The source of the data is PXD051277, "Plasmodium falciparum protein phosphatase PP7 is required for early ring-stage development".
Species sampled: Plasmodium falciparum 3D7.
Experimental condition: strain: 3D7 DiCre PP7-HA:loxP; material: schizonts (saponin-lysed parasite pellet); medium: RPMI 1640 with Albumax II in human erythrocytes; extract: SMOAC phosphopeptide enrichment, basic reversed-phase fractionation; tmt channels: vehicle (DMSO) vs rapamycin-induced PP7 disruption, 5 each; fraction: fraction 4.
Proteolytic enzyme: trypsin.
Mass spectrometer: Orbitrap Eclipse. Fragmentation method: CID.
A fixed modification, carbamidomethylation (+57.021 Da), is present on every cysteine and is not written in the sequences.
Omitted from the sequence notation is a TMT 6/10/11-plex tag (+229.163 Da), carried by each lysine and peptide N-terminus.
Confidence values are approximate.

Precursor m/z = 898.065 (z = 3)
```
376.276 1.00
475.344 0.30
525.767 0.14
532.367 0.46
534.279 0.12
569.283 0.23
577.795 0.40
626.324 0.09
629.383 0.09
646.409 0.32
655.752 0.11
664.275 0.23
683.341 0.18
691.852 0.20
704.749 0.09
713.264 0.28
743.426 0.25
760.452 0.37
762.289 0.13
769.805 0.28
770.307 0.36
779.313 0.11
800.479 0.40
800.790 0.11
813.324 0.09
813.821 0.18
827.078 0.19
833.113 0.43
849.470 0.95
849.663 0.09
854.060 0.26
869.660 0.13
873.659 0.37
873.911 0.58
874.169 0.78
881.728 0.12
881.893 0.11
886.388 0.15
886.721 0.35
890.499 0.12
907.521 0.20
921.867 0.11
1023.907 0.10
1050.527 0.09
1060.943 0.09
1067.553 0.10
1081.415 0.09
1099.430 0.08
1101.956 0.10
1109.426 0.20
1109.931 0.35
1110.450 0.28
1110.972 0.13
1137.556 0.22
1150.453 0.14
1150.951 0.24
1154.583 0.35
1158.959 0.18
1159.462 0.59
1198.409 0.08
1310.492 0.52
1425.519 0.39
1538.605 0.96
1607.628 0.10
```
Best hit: EFNS(+79.97)NS(+79.97)EIDISCFNNGVK
Reliability: 99%
Modified residues: phosphorylation on S4 and phosphorylation on S6; Chemical formula: C103[13C]8H174N26[15N]2O43P2S; Backbone bonds with an ion: 10 of 17; Measured neutral mass: 2691.173 Da; Residues the ladder does not order: E1-I8
Labelled peaks: 376.276 is y1, 475.344 is y2, 525.767 is y7-NH3 2+, 532.367 is y3, 534.279 is y7 2+, 569.283 is y8-NH3 2+, 577.795 is y8 2+, 629.383 is y4-NH3, 646.409 is y4, 683.341 is y10-NH3 2+, 691.852 is y10 2+, 743.426 is y5-NH3, 760.452 is y5, 890.499 is y6-NH3, 907.521 is y6, 1050.527 is y7-NH3, 1067.553 is y7, 1099.430 is b7-H3PO4, 1137.556 is y8-NH3, 1154.583 is y8, 1310.492 is b8, 1425.519 is b9, 1538.605 is b10, 1607.628 is b11-H2O